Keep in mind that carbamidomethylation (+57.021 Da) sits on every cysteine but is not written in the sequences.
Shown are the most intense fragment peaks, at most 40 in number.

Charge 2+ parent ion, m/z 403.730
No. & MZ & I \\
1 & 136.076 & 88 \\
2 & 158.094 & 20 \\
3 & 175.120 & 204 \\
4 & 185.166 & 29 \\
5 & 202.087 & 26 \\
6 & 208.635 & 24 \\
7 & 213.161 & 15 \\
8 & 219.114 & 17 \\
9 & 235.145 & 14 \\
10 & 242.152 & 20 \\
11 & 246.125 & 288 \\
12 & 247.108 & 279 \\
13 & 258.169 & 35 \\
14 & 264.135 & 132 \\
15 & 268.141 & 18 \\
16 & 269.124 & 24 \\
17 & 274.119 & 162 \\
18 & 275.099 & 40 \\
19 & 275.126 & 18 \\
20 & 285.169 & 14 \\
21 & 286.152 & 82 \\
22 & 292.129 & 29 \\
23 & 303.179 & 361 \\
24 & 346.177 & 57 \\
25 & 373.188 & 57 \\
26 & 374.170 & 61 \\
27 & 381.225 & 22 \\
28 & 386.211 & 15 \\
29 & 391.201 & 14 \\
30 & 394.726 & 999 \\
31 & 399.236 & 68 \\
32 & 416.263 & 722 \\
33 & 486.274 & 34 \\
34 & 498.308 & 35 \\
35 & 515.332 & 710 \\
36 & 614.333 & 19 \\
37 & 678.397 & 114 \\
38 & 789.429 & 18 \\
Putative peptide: QYVLQR
ID confidence: very strong, 99%
Molecular formula: C36H59N11O10 | Monoisotopic mass: 805.4446 Da | Intensity explained: 82% | Observed mass: 805.445 Da | Residues whose order the peaks leave open: none
Ion assignments:
136.076,Imm-Y
158.094,y1-NH3
175.120,y1
185.166,int(VL-CO)
213.161,int(VL)
242.152,int(LQ)
258.169,y4++
264.135,a2
274.119,b2-H2O
285.169,y2-H2O
286.152,y2-NH3
292.129,b2
303.179,y2
373.188,b3-H2O
374.170,b3-NH3
391.201,b3
394.726,p-H2O++
399.236,y3-NH3
416.263,y3
486.274,b4-H2O
498.308,y4-NH3
515.332,y4
614.333,b5-H2O
678.397,y5

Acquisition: Organism of origin: Homo sapiens. The proteins underwent trypsin digestion. The technique used to fragment the peptides was HCD.